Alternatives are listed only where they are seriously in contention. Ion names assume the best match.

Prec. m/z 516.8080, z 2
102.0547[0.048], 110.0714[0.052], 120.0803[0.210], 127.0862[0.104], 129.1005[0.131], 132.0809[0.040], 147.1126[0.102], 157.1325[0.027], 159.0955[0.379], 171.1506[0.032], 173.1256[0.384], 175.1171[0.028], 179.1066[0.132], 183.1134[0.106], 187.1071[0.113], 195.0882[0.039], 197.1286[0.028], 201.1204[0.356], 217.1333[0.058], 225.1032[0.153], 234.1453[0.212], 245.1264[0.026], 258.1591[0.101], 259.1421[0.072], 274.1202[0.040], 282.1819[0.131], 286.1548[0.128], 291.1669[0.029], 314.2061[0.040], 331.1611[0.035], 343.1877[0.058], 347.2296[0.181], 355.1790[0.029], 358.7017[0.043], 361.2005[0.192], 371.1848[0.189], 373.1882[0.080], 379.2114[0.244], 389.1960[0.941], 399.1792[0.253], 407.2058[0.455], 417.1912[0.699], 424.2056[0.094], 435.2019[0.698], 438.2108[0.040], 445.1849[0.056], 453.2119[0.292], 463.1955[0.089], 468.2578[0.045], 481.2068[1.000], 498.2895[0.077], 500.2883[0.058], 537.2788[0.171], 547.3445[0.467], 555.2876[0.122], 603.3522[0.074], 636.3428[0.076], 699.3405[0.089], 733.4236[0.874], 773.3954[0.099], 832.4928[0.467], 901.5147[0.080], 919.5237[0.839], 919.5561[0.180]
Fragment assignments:
129.10: y1-H2O
147.11: y1
173.13: a2
183.11: b2-H2O
201.12: b2
234.15: y2
282.18: b3-H2O
314.21: int SLL
347.23: y3
355.18: int SVW-H2O
358.70: y6-NH3++
373.19: int SVW
468.26: b4-H2O
500.29: int WSLL
547.34: y5
555.29: b5-H2O
733.42: y6
832.49: y7
901.51: y8-H2O
919.52: y8
Possible sequences:
1. ISVWSLLSK (99%)
Modified residues: none; Elemental formula: C49H81N11O13; Monoisotopic mass: 1031.6015 Da; Precursor error: -0.1 ppm; Share of listed intensity explained: 37%; Precursor neutral mass: 1031.601 Da
Probable co-eluting peptide: SHVNVVVIGHVDSGK (3+), giving y3 291.17, b4 438.21, b5 537.28, b6 636.34, y7 699.34

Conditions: Enzyme used for proteolysis: trypsin.